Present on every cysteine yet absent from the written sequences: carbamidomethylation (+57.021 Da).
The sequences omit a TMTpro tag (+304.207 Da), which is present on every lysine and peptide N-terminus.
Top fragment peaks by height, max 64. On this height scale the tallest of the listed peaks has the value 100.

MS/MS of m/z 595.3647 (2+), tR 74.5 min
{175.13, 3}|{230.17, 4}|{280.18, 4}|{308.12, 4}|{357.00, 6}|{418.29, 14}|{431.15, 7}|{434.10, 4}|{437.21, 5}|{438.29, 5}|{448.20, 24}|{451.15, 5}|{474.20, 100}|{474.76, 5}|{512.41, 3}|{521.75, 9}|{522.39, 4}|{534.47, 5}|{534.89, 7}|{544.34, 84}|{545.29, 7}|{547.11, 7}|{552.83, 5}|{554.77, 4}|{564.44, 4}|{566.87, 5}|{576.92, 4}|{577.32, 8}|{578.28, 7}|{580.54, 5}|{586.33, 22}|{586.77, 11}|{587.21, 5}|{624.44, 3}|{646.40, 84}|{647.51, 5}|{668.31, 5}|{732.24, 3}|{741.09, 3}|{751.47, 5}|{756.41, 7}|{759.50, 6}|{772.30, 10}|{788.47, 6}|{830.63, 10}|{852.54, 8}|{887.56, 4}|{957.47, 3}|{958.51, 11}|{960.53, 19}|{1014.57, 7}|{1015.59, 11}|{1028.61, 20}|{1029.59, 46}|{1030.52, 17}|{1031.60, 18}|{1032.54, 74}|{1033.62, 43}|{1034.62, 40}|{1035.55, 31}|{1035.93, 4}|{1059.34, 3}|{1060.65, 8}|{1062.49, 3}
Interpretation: LLDLAGQR
Posterior probability: 0.95
Elemental formula: C46[13C]7H93N13[15N]2O15 | Theoretical neutral mass: 1188.7151 Da | Matched intensity: 29% | Bond coverage: 6 of 7 | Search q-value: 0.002 | Residues whose order the peaks leave open: L2-D3
Matched peaks:
mz,ion
175.13,y1
431.15,y4
544.34,y5
772.30,y7
418.29,b1
646.40,b3
759.50,b4
830.63,b5
887.56,b6
1015.59,b7
586.33,prec-H2O²⁺
545.29,y5+i
647.51,b3+i

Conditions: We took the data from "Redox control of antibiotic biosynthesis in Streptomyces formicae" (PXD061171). In terms of species, the sample is from Streptomyces formicae. Experimental condition: material: whole-cell biomass; medium: SFM agar; time: 5 days growth. The protease here was trypsin. How were the spectra acquired? On Orbitrap Eclipse, using CID. Fragments were measured at unit resolution, so match them within 0.5 m/z.